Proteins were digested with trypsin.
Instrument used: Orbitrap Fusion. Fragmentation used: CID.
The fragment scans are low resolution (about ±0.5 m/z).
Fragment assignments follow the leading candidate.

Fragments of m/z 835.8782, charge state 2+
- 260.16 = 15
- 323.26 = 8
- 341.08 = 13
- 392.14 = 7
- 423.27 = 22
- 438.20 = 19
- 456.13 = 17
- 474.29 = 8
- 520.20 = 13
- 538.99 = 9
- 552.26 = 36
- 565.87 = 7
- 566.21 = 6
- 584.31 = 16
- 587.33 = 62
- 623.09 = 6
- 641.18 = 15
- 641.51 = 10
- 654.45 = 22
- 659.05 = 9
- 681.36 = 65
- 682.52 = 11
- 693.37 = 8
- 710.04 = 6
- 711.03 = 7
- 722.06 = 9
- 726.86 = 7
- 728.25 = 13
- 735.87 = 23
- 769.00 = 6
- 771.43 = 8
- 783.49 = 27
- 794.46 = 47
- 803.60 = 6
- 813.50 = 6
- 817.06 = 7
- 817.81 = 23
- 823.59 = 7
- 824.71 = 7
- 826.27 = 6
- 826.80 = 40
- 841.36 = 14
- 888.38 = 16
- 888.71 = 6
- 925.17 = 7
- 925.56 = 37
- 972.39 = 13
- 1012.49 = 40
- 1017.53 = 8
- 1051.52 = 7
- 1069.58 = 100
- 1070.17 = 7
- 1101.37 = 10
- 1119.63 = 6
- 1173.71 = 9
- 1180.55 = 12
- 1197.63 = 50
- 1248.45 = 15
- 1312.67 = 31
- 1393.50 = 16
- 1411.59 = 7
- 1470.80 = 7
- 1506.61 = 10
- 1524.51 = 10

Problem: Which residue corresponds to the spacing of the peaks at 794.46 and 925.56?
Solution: The separation is 131.10, consistent with methionine (M) at residue mass 131.04.

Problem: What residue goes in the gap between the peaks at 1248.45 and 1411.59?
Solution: gap=163.14; residue=tyrosine (Y); residue mass=163.06

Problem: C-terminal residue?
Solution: Lysine (K)

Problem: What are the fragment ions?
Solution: y2 at 260.16, b4-H2O at 341.08, y3 at 423.27, b5-H2O at 456.13, b5 at 474.29, y4 at 552.26, b6-H2O at 584.31, b7-H2O at 641.18, y5 at 681.36, y5 iso1 at 682.52, y13-H2O++ at 726.86, b8-H2O at 728.25, y13++ at 735.87, y14++ at 771.43, y6 at 794.46, precursor-H2O++ at 826.80, y7 at 925.56, b10-H2O at 972.39, y8 at 1012.49, y9-H2O at 1051.52, y9 at 1069.58, b11-H2O at 1101.37, b11 at 1119.63, y10-NH3 at 1180.55, y10 at 1197.63, b12 at 1248.45, y11 at 1312.67, b13-H2O at 1393.50, b13 at 1411.59, y13 at 1470.80, b14-H2O at 1506.61

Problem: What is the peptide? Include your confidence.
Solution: EAGTDQGSMIEEYIK
Est. probability: 99%
Lower-ranked matches: -

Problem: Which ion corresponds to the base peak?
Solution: m/z 1069.58, ion y9, the last 9 residues (GSMIEEYIK), charge 1+.